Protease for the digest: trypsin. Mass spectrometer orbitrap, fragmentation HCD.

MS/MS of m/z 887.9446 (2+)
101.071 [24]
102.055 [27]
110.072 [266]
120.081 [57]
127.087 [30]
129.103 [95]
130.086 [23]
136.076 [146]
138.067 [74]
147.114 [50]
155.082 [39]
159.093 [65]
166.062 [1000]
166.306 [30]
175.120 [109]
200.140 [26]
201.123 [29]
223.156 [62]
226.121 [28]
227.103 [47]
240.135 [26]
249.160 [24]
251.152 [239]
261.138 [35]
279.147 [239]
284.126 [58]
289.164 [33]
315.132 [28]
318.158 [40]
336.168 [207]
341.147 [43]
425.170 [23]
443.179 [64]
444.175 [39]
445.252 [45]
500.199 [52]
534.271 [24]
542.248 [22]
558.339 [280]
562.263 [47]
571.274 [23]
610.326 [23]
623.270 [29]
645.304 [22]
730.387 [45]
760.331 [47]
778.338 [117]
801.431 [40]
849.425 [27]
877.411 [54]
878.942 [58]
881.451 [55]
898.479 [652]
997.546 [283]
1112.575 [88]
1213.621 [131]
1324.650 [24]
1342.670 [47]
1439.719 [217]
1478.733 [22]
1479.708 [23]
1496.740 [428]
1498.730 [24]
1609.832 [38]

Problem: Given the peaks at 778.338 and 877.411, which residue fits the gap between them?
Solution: Delta = 99.073; match: valine (V) (residue mass 99.068).

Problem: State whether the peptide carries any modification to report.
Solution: Yes, it carries formylation on the N-terminus.

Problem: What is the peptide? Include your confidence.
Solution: [Formyl]-HIGPETDVPAGDIGVGGR
Probability: 85%

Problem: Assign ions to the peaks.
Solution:
b1	166.062
y10	898.479
y16	1496.740
y11	997.546
y6	558.339
imm(H)	110.072
b2	279.147
a2	251.152
y15	1439.719
b3	336.168
y13	1213.621
b7	778.338
y1	175.120
y12	1112.575
a1	138.067
internal PETD	443.179
prec-H2O²⁺	878.942
internal GPE	284.126
y10-NH3	881.451
b8	877.411
b5	562.263
y14	1342.670
internal PE	227.103
b7-H2O	760.331
y5	445.252
y8	730.387
internal PAGD	341.147
y9	801.431
b3-H2O	318.158
internal GP	155.082
y17	1609.832
b2-H2O	261.138
y3	289.164
internal GP-CO	127.087
internal PAG	226.121
imm(E)	102.055
y14-H2O	1324.650
a5	534.271
y16-NH3	1479.708
internal PETDV	542.248
b6-H2O	645.304
y16-H2O	1478.733

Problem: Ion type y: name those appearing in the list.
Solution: y1, y3, y5, y6, y8, y9, y10, y11, y12, y13, y14, y15, y16 and y17.

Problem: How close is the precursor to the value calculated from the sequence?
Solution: By calculation the m/z is 887.9396, which means an error of +5.7 ppm.

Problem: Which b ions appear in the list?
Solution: b1, b2, b3, b5, b7 and b8.

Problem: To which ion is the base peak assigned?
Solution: m/z 166.062 corresponds to b1, i.e. the first residue (H), charge 1+.